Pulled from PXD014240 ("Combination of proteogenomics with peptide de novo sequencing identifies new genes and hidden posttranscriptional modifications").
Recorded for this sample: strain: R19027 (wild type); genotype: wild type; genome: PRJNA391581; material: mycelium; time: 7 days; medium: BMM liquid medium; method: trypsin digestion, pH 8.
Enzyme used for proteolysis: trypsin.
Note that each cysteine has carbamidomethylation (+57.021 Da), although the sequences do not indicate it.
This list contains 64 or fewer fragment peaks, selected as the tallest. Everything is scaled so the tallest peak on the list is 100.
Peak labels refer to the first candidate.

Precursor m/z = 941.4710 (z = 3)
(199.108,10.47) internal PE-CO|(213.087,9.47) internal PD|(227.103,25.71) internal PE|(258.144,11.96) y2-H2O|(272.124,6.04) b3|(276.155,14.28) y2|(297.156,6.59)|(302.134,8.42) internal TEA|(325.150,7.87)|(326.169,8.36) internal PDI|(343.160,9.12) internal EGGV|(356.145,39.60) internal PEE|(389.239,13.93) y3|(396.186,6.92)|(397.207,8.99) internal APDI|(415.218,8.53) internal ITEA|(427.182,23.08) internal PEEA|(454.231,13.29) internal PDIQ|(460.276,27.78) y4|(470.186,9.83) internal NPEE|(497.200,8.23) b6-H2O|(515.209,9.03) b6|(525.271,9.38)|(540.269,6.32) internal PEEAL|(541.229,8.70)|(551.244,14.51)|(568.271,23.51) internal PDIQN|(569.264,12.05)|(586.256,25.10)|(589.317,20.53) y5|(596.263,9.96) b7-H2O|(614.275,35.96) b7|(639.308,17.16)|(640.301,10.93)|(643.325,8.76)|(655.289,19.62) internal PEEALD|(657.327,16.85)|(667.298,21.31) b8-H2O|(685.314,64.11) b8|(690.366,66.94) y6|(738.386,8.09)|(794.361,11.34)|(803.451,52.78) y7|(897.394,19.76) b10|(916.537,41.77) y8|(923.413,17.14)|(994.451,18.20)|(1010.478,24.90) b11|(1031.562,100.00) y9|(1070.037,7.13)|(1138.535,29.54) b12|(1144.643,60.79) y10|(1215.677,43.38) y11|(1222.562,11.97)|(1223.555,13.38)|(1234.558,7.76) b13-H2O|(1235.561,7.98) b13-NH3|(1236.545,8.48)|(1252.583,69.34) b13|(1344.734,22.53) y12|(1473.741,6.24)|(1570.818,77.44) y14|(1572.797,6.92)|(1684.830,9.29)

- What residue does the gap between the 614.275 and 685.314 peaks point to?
  The two peaks differ by 71.039; this matches alanine (A), residue mass 71.037.

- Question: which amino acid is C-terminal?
  K, lysine.

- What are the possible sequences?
  VGDEGGVAPDIQNPEEALDLITEAIEK - very strong, 99%

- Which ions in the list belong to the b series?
  b3, b6, b7, b8, b10, b11, b12 and b13.

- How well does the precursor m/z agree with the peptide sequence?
  With a calculated m/z of 941.4696, the error comes to +1.5 ppm.